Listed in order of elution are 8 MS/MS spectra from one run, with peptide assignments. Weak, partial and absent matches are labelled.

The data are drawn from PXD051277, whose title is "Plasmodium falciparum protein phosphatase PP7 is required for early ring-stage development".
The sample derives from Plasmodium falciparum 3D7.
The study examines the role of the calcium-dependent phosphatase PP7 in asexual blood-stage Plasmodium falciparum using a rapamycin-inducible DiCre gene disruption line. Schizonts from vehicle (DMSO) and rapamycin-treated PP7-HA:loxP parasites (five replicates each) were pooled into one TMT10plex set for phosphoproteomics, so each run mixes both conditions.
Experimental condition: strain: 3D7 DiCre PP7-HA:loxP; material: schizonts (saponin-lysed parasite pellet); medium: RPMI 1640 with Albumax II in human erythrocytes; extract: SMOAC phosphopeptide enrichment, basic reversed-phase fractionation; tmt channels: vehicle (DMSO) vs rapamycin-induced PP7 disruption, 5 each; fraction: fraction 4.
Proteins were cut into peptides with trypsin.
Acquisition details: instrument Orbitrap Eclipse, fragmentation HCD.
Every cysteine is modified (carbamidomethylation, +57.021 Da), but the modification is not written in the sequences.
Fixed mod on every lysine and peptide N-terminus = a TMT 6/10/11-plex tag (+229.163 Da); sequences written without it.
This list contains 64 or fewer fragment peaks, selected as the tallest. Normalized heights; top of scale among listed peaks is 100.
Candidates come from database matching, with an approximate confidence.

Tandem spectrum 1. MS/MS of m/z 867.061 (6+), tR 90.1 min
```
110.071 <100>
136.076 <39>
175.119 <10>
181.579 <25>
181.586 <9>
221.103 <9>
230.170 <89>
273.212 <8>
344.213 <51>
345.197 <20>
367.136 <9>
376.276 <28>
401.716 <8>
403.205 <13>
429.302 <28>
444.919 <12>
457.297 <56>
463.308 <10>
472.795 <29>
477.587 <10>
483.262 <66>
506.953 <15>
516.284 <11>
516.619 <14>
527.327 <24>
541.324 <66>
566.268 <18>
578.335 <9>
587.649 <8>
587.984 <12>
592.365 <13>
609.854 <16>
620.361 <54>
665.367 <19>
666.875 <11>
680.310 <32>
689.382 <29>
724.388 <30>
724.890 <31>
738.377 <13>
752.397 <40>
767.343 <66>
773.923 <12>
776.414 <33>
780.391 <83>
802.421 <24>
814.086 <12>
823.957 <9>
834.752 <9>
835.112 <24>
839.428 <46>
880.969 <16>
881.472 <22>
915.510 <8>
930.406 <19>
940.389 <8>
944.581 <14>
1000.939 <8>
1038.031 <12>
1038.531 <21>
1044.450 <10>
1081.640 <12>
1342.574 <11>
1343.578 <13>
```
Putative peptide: DKIEHHNDVVDQGEHVQHEETS(+79.97)DKNS(+79.97)PSNNYSNYNNR (confidence 0.45) or DKIEHHNDVVDQGEHVQHEET(+79.97)SDKNS(+79.97)PSNNYSNYNNR (confidence 0.25) or DKIEHHNDVVDQGEHVQHEET(+79.97)S(+79.97)DKNSPSNNYSNYNNR (confidence 0.10) or DKIEHHNDVVDQGEHVQHEETSDKNS(+79.97)PS(+79.97)NNYSNYNNR (confidence 0.05) or anything else (confidence 0.15)
Localization is not certain.
Annotation, assuming the first:
```
110.071 <100> (Imm-H)
136.076 <39> (Imm-Y)
175.119 <10> (y1)
181.579 <25> (?)
181.586 <9> (?)
221.103 <9> (?)
230.170 <89> (whole tag)
273.212 <8> (?)
344.213 <51> (?)
345.197 <20> (b1)
367.136 <9> (internal-HND)
376.276 <28> (?)
401.716 <8> (?)
403.205 <13> (y3)
429.302 <28> (?)
444.919 <12> (b7+++)
457.297 <56> (?)
463.308 <10> (?)
472.795 <29> (b4++)
477.587 <10> (?)
483.262 <66> (b8+++)
506.953 <15> (?)
516.284 <11> (b9+++)
516.619 <14> (b9+++ M+1)
527.327 <24> (?)
541.324 <66> (b5++)
566.268 <18> (y4)
578.335 <9> (?)
587.649 <8> (b11+++)
587.984 <12> (b11+++ M+1)
592.365 <13> (?)
609.854 <16> (b6++)
620.361 <54> (?)
665.367 <19> (?)
666.875 <11> (b7++)
680.310 <32> (y5)
689.382 <29> (?)
724.388 <30> (b8++)
724.890 <31> (b8++ M+1)
738.377 <13> (?)
752.397 <40> (?)
767.343 <66> (y6)
773.923 <12> (b9++)
776.414 <33> (?)
780.391 <83> (?)
802.421 <24> (?)
814.086 <12> (?)
823.957 <9> (?)
834.752 <9> (?)
835.112 <24> (?)
839.428 <46> (?)
880.969 <16> (b11++)
881.472 <22> (b11++ M+1)
915.510 <8> (?)
930.406 <19> (y7)
940.389 <8> (?)
944.581 <14> (b4)
1000.939 <8> (?)
1038.031 <12> (b14++)
1038.531 <21> (b14++ M+1)
1044.450 <10> (y8)
1081.640 <12> (b5)
1342.574 <11> (y11)
1343.578 <13> (y11 M+1)
```

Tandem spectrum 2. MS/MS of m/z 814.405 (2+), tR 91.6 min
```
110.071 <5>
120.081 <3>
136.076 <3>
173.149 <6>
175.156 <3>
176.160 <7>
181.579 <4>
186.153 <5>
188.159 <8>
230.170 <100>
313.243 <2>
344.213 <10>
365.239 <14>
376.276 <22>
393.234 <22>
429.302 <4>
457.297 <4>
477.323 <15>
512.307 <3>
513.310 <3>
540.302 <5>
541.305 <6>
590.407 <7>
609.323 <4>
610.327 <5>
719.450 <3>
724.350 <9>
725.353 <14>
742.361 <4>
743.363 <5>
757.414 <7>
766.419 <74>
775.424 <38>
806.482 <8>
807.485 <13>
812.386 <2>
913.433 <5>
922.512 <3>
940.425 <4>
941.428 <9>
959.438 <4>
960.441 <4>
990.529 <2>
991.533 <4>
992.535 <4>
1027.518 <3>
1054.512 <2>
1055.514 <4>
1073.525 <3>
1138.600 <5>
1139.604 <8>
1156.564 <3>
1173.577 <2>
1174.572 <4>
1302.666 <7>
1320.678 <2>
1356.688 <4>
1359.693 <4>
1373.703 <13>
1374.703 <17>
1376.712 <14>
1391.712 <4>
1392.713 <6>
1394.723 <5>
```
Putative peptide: YFS(+79.97)DSEITK (confidence 0.95)
Modified residues: phosphorylation on S3
Calculated monoisotopic mass: 1626.7948 Da
Annotation:
```
110.071 <5> (?)
120.081 <3> (Imm-F)
136.076 <3> (Imm-Y)
173.149 <6> (?)
175.156 <3> (?)
176.160 <7> (?)
181.579 <4> (?)
186.153 <5> (?)
188.159 <8> (?)
230.170 <100> (whole tag)
313.243 <2> (?)
344.213 <10> (?)
365.239 <14> (a1)
376.276 <22> (y1)
393.234 <22> (b1)
429.302 <4> (?)
457.297 <4> (?)
477.323 <15> (y2)
512.307 <3> (a2)
513.310 <3> (?)
540.302 <5> (b2)
541.305 <6> (?)
590.407 <7> (y3)
609.323 <4> (b3-H3PO4)
610.327 <5> (?)
719.450 <3> (y4)
724.350 <9> (b4-H3PO4)
725.353 <14> (?)
742.361 <4> (?)
743.363 <5> (?)
757.414 <7> (?)
766.419 <74> (?)
775.424 <38> (?)
806.482 <8> (y5)
807.485 <13> (?)
812.386 <2> (?)
913.433 <5> (?)
922.512 <3> (?)
940.425 <4> (b6-H3PO4)
941.428 <9> (?)
959.438 <4> (?)
960.441 <4> (?)
990.529 <2> (y7-H3PO4)
991.533 <4> (?)
992.535 <4> (?)
1027.518 <3> (?)
1054.512 <2> (?)
1055.514 <4> (?)
1073.525 <3> (?)
1138.600 <5> (?)
1139.604 <8> (?)
1156.564 <3> (?)
1173.577 <2> (?)
1174.572 <4> (?)
1302.666 <7> (?)
1320.678 <2> (?)
1356.688 <4> (?)
1359.693 <4> (?)
1373.703 <13> (?)
1374.703 <17> (?)
1376.712 <14> (?)
1391.712 <4> (?)
1392.713 <6> (?)
1394.723 <5> (?)
```

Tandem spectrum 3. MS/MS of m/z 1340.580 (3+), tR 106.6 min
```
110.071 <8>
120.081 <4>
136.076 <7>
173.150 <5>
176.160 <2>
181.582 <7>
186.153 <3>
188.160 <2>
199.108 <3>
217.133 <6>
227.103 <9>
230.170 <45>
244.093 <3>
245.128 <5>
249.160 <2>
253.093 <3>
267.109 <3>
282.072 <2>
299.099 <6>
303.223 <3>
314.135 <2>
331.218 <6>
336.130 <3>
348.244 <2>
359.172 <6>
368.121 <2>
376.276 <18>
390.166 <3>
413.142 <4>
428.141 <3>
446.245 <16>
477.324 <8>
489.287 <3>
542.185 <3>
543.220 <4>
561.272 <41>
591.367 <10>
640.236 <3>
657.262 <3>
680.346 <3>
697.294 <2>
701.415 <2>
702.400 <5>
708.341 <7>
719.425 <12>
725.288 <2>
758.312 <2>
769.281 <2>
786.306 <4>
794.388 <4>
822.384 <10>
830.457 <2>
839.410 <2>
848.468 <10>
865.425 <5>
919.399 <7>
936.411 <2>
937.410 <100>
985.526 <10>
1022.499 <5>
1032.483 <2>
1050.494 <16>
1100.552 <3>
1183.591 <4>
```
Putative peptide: TDDFNDIPFNSDNEYISS(+79.97)PEYM(+15.99)DHEQNTK (confidence 0.45) or TDDFNDIPFNSDNEYIS(+79.97)SPEYM(+15.99)DHEQNTK (confidence 0.20) or TDDFNDIPFNS(+79.97)DNEYISSPEYM(+15.99)DHEQNTK (confidence 0.20) or TDDFNDIPFNSDNEY(+79.97)ISSPEYM(+15.99)DHEQNTK (confidence 0.05)
Localization is not certain.
Annotation, assuming the first:
```
110.071 <8> (Imm-H)
120.081 <4> (Imm-F)
136.076 <7> (Imm-Y)
173.150 <5> (?)
176.160 <2> (?)
181.582 <7> (?)
186.153 <3> (?)
188.160 <2> (?)
199.108 <3> (internal-PE-CO)
217.133 <6> (internal-PF-CO)
227.103 <9> (internal-PE)
230.170 <45> (whole tag)
244.093 <3> (internal-NE)
245.128 <5> (internal-PF)
249.160 <2> (?)
253.093 <3> (internal-DH)
267.109 <3> (internal-HE)
282.072 <2> (?)
299.099 <6> (?)
303.223 <3> (a1)
314.135 <2> (?)
331.218 <6> (b1)
336.130 <3> (?)
348.244 <2> (?)
359.172 <6> (internal-PFN)
368.121 <2> (internal-ISS(+79.97))
376.276 <18> (y1)
390.166 <3> (internal-PEY)
413.142 <4> (?)
428.141 <3> (?)
446.245 <16> (b2)
477.324 <8> (y2)
489.287 <3> (?)
542.185 <3> (?)
543.220 <4> (?)
561.272 <41> (b3)
591.367 <10> (y3)
640.236 <3> (?)
657.262 <3> (?)
680.346 <3> (a4)
697.294 <2> (?)
701.415 <2> (y4-H2O)
702.400 <5> (y4-NH3)
708.341 <7> (b4)
719.425 <12> (y4)
725.288 <2> (?)
758.312 <2> (?)
769.281 <2> (?)
786.306 <4> (?)
794.388 <4> (a5)
822.384 <10> (b5)
830.457 <2> (y5-H2O)
839.410 <2> (?)
848.468 <10> (y5)
865.425 <5> (?)
919.399 <7> (b6-H2O)
936.411 <2> (?)
937.410 <100> (b6)
985.526 <10> (y6)
1022.499 <5> (a7)
1032.483 <2> (b7-H2O)
1050.494 <16> (b7)
1100.552 <3> (y7)
1183.591 <4> (y8-CH4SO)
```

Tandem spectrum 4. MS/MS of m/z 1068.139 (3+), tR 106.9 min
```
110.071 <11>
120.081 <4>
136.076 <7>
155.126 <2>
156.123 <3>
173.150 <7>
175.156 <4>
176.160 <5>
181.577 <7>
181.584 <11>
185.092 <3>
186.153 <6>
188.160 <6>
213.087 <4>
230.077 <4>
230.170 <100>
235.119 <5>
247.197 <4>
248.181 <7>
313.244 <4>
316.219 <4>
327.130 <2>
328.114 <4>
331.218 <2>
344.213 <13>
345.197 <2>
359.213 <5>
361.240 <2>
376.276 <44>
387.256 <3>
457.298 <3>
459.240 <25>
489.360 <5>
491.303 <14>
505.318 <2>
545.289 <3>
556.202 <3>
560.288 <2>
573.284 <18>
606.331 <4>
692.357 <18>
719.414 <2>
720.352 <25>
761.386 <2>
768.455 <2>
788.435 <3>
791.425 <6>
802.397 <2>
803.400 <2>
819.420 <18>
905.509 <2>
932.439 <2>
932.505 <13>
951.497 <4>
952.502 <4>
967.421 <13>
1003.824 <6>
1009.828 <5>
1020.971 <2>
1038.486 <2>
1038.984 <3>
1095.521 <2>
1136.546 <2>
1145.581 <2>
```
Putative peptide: NDNFVLPDNNDEVRS(+79.97)DYS(+79.97)IDDK (confidence 0.90)
Modified residues: phosphorylation on S15 and phosphorylation on S18
Calculated monoisotopic mass: 3201.3946 Da
Annotation:
```
110.071 <11> (?)
120.081 <4> (Imm-F)
136.076 <7> (Imm-Y)
155.126 <2> (?)
156.123 <3> (?)
173.150 <7> (?)
175.156 <4> (?)
176.160 <5> (?)
181.577 <7> (?)
181.584 <11> (?)
185.092 <3> (?)
186.153 <6> (?)
188.160 <6> (?)
213.087 <4> (?)
230.077 <4> (?)
230.170 <100> (whole tag)
235.119 <5> (?)
247.197 <4> (?)
248.181 <7> (?)
313.244 <4> (?)
316.219 <4> (a1)
327.130 <2> (internal-PDN)
328.114 <4> (?)
331.218 <2> (?)
344.213 <13> (b1)
345.197 <2> (?)
359.213 <5> (?)
361.240 <2> (?)
376.276 <44> (y1)
387.256 <3> (?)
457.298 <3> (?)
459.240 <25> (b2)
489.360 <5> (?)
491.303 <14> (y2)
505.318 <2> (?)
545.289 <3> (a3)
556.202 <3> (internal-PDNND)
560.288 <2> (?)
573.284 <18> (b3)
606.331 <4> (y3)
692.357 <18> (a4)
719.414 <2> (y4)
720.352 <25> (b4)
761.386 <2> (?)
768.455 <2> (?)
788.435 <3> (y5-H3PO4)
791.425 <6> (a5)
802.397 <2> (b5-NH3)
803.400 <2> (?)
819.420 <18> (b5)
905.509 <2> (?)
932.439 <2> (?)
932.505 <13> (b6)
951.497 <4> (y6-H3PO4)
952.502 <4> (y6-H3PO4 M+1)
967.421 <13> (?)
1003.824 <6> (?)
1009.828 <5> (?)
1020.971 <2> (?)
1038.486 <2> (?)
1038.984 <3> (?)
1095.521 <2> (?)
1136.546 <2> (?)
1145.581 <2> (?)
```

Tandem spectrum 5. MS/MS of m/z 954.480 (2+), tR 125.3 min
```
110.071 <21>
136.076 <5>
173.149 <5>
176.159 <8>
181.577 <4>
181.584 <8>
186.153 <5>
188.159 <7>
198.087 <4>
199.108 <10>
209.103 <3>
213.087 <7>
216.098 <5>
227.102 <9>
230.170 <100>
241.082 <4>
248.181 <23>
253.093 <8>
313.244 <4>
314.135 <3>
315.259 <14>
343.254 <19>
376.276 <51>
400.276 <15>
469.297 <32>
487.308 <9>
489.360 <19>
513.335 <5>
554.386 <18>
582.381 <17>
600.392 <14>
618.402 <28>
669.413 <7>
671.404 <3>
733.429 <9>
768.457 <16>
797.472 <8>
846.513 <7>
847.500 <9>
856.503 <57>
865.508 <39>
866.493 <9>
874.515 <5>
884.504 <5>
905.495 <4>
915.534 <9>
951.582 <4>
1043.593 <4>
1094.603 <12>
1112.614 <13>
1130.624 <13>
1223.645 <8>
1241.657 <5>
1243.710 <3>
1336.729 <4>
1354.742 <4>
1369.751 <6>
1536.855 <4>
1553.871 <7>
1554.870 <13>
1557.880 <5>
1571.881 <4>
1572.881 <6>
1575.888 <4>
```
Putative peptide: LGS(+79.97)ISQS(+79.97)IDEIK (confidence 0.95)
Modified residues: phosphorylation on S3 and phosphorylation on S7
Calculated monoisotopic mass: 1906.9460 Da
Annotation:
```
110.071 <21> (?)
136.076 <5> (?)
173.149 <5> (?)
176.159 <8> (?)
181.577 <4> (?)
181.584 <8> (?)
186.153 <5> (?)
188.159 <7> (?)
198.087 <4> (?)
199.108 <10> (?)
209.103 <3> (?)
213.087 <7> (?)
216.098 <5> (?)
227.102 <9> (?)
230.170 <100> (whole tag)
241.082 <4> (?)
248.181 <23> (?)
253.093 <8> (?)
313.244 <4> (?)
314.135 <3> (?)
315.259 <14> (a1)
343.254 <19> (b1)
376.276 <51> (y1)
400.276 <15> (b2)
469.297 <32> (b3-H3PO4)
487.308 <9> (?)
489.360 <19> (y2)
513.335 <5> (?)
554.386 <18> (?)
582.381 <17> (b4-H3PO4)
600.392 <14> (y3-H2O)
618.402 <28> (y3)
669.413 <7> (b5-H3PO4)
671.404 <3> (?)
733.429 <9> (y4)
768.457 <16> (?)
797.472 <8> (b6-H3PO4)
846.513 <7> (y5)
847.500 <9> (?)
856.503 <57> (?)
865.508 <39> (?)
866.493 <9> (?)
874.515 <5> (?)
884.504 <5> (?)
905.495 <4> (precursor-H3PO4++)
915.534 <9> (y6-H3PO4)
951.582 <4> (?)
1043.593 <4> (y7-H3PO4)
1094.603 <12> (?)
1112.614 <13> (?)
1130.624 <13> (y8-H3PO4)
1223.645 <8> (?)
1241.657 <5> (?)
1243.710 <3> (y9-H3PO4)
1336.729 <4> (?)
1354.742 <4> (?)
1369.751 <6> (?)
1536.855 <4> (?)
1553.871 <7> (?)
1554.870 <13> (?)
1557.880 <5> (?)
1571.881 <4> (?)
1572.881 <6> (?)
1575.888 <4> (?)
```

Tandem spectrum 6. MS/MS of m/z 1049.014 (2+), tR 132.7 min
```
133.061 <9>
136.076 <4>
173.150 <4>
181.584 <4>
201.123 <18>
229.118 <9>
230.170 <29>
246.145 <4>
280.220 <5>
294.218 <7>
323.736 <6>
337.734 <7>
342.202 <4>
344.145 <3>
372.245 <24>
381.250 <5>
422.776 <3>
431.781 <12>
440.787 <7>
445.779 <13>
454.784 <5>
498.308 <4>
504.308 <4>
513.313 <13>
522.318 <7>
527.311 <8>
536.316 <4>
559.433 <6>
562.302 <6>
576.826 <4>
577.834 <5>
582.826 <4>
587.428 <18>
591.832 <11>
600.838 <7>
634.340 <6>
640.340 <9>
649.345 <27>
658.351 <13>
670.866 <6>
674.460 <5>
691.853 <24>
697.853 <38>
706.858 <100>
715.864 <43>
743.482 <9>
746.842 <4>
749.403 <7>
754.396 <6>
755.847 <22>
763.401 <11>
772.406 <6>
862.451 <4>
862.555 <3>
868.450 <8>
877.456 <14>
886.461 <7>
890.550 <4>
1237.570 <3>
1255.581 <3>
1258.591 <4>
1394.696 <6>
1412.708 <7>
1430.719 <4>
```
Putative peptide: KSS(+79.97)FYEDDLLDIN (confidence 0.98)
Modified residues: phosphorylation on S3
Calculated monoisotopic mass: 2096.0121 Da
Annotation:
```
133.061 <9> (y1)
136.076 <4> (Imm-Y)
173.150 <4> (?)
181.584 <4> (?)
201.123 <18> (?)
229.118 <9> (y2-NH3)
230.170 <29> (whole tag)
246.145 <4> (y2)
280.220 <5> (?)
294.218 <7> (?)
323.736 <6> (?)
337.734 <7> (?)
342.202 <4> (internal-DLL)
344.145 <3> (y3-NH3)
372.245 <24> (?)
381.250 <5> (?)
422.776 <3> (?)
431.781 <12> (?)
440.787 <7> (?)
445.779 <13> (?)
454.784 <5> (?)
498.308 <4> (?)
504.308 <4> (?)
513.313 <13> (?)
522.318 <7> (?)
527.311 <8> (?)
536.316 <4> (?)
559.433 <6> (a1)
562.302 <6> (?)
576.826 <4> (?)
577.834 <5> (?)
582.826 <4> (?)
587.428 <18> (b1)
591.832 <11> (b6-H3PO4++)
600.838 <7> (?)
634.340 <6> (?)
640.340 <9> (?)
649.345 <27> (b7-H3PO4++)
658.351 <13> (?)
670.866 <6> (?)
674.460 <5> (b2)
691.853 <24> (?)
697.853 <38> (?)
706.858 <100> (b8-H3PO4++)
715.864 <43> (?)
743.482 <9> (b3-H3PO4)
746.842 <4> (b8-H2O++)
749.403 <7> (?)
754.396 <6> (?)
755.847 <22> (b8++)
763.401 <11> (b9-H3PO4++)
772.406 <6> (?)
862.451 <4> (?)
862.555 <3> (?)
868.450 <8> (?)
877.456 <14> (b11-H3PO4++)
886.461 <7> (?)
890.550 <4> (b4-H3PO4)
1237.570 <3> (?)
1255.581 <3> (?)
1258.591 <4> (?)
1394.696 <6> (?)
1412.708 <7> (b8-H3PO4)
1430.719 <4> (?)
```

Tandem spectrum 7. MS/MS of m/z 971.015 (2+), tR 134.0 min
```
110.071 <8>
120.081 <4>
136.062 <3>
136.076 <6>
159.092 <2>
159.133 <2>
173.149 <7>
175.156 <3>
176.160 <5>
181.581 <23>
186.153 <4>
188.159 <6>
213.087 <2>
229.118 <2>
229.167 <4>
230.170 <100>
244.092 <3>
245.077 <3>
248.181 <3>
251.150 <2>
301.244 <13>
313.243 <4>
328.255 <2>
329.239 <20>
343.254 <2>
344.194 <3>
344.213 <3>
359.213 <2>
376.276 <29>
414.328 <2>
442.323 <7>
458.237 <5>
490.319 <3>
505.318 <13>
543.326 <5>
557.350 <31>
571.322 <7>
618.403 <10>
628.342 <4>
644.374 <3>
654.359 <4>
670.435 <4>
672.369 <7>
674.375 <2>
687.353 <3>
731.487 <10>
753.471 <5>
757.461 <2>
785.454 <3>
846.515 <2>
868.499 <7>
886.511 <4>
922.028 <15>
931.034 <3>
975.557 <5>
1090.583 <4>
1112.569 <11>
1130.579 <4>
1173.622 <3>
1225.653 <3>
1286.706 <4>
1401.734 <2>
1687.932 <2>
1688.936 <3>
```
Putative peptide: VLDIT(+79.97)DEDILEK (confidence 0.99)
Modified residues: phosphorylation on T5
Calculated monoisotopic mass: 1940.0161 Da
Annotation:
```
110.071 <8> (?)
120.081 <4> (?)
136.062 <3> (?)
136.076 <6> (?)
159.092 <2> (?)
159.133 <2> (?)
173.149 <7> (?)
175.156 <3> (?)
176.160 <5> (?)
181.581 <23> (?)
186.153 <4> (?)
188.159 <6> (?)
213.087 <2> (?)
229.118 <2> (internal-LD)
229.167 <4> (?)
230.170 <100> (whole tag)
244.092 <3> (?)
245.077 <3> (internal-DE)
248.181 <3> (?)
251.150 <2> (?)
301.244 <13> (a1)
313.243 <4> (?)
328.255 <2> (?)
329.239 <20> (b1)
343.254 <2> (?)
344.194 <3> (?)
344.213 <3> (?)
359.213 <2> (?)
376.276 <29> (y1)
414.328 <2> (a2)
442.323 <7> (b2)
458.237 <5> (?)
490.319 <3> (?)
505.318 <13> (y2)
543.326 <5> (?)
557.350 <31> (b3)
571.322 <7> (?)
618.403 <10> (y3)
628.342 <4> (?)
644.374 <3> (?)
654.359 <4> (?)
670.435 <4> (b4)
672.369 <7> (?)
674.375 <2> (?)
687.353 <3> (?)
731.487 <10> (y4)
753.471 <5> (b5-H3PO4)
757.461 <2> (?)
785.454 <3> (?)
846.515 <2> (y5)
868.499 <7> (b6-H3PO4)
886.511 <4> (?)
922.028 <15> (precursor-H3PO4++)
931.034 <3> (?)
975.557 <5> (y6)
1090.583 <4> (y7)
1112.569 <11> (b8-H3PO4)
1130.579 <4> (?)
1173.622 <3> (y8-H3PO4)
1225.653 <3> (b9-H3PO4)
1286.706 <4> (y9-H3PO4)
1401.734 <2> (y10-H3PO4)
1687.932 <2> (?)
1688.936 <3> (?)
```

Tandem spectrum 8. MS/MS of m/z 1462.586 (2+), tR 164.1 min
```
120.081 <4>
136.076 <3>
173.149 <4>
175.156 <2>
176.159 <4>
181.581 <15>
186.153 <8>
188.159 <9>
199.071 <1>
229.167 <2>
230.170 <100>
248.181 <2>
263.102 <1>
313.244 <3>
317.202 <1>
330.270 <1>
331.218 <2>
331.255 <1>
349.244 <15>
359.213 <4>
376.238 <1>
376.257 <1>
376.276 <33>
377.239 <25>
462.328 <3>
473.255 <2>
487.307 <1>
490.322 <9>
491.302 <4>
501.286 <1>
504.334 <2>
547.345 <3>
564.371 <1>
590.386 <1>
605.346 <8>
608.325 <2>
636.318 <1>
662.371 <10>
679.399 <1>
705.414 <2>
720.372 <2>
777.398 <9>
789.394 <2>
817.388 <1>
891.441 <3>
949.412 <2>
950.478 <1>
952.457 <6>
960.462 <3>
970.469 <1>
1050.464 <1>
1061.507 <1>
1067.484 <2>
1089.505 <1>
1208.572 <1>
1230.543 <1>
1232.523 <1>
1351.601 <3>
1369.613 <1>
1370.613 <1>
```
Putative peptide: FLGDDNS(+79.97)EFDFYDYS(+79.97)DNDK (confidence 0.95) or FLGDDNSEFDFY(+79.97)DYS(+79.97)DNDK (confidence 0.05)
Localization is not certain.
Modified residues: phosphorylation on S7 and phosphorylation on S15
Calculated monoisotopic mass: 2923.1556 Da
Annotation, assuming the first:
```
120.081 <4> (Imm-F)
136.076 <3> (Imm-Y)
173.149 <4> (?)
175.156 <2> (?)
176.159 <4> (?)
181.581 <15> (?)
186.153 <8> (?)
188.159 <9> (?)
199.071 <1> (?)
229.167 <2> (?)
230.170 <100> (whole tag)
248.181 <2> (?)
263.102 <1> (internal-FD)
313.244 <3> (?)
317.202 <1> (?)
330.270 <1> (?)
331.218 <2> (?)
331.255 <1> (?)
349.244 <15> (a1)
359.213 <4> (?)
376.238 <1> (?)
376.257 <1> (?)
376.276 <33> (y1)
377.239 <25> (b1)
462.328 <3> (a2)
473.255 <2> (?)
487.307 <1> (?)
490.322 <9> (b2)
491.302 <4> (y2)
501.286 <1> (?)
504.334 <2> (?)
547.345 <3> (b3)
564.371 <1> (?)
590.386 <1> (?)
605.346 <8> (y3)
608.325 <2> (?)
636.318 <1> (?)
662.371 <10> (b4)
679.399 <1> (?)
705.414 <2> (?)
720.372 <2> (y4)
777.398 <9> (b5)
789.394 <2> (y5-H3PO4)
817.388 <1> (?)
891.441 <3> (b6)
949.412 <2> (?)
950.478 <1> (?)
952.457 <6> (y6-H3PO4)
960.462 <3> (b7-H3PO4)
970.469 <1> (?)
1050.464 <1> (?)
1061.507 <1> (?)
1067.484 <2> (y7-H3PO4)
1089.505 <1> (b8-H3PO4)
1208.572 <1> (?)
1230.543 <1> (y8-H3PO4)
1232.523 <1> (?)
1351.601 <3> (b10-H3PO4)
1369.613 <1> (?)
1370.613 <1> (?)
```